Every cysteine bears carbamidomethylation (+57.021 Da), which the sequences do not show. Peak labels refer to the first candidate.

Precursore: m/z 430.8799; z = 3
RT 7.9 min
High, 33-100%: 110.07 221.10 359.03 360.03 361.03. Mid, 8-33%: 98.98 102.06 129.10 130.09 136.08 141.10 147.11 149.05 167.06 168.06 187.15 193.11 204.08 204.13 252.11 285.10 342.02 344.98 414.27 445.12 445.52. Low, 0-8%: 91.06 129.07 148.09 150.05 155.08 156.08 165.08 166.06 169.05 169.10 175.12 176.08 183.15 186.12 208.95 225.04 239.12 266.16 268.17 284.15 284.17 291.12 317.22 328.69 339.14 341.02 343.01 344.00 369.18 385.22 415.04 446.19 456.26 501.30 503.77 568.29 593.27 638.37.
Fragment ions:
110.07 → immonium H
221.10 → b2-CH4SO
129.10 → y1-H2O
204.13 → y2
130.09 → y1-NH3
414.27 → y4
147.11 → y1
285.10 → b2
102.06 → immonium E
501.30 → y5
593.27 → int(PAAEHS)
186.12 → y2-H2O
503.77 → y10++
638.37 → y6
268.17 → int(PLG)
317.22 → y3
369.18 → int(PAAE)
First choice: M(+15.99)HPAAEHSPLGK (0.99)
Elemental formula: C55H87N17O17S
Precursor mass error: -0.6 ppm
Intensity explained: 32%
Bond coverage: 7 of 11
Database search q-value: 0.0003
Precursor neutral mass: 1289.618 Da
Residues the ladder does not order: M1-H2, P3-E6

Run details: Enzyme used for proteolysis: trypsin. Fragmentation by HCD; spectra measured on Q Exactive.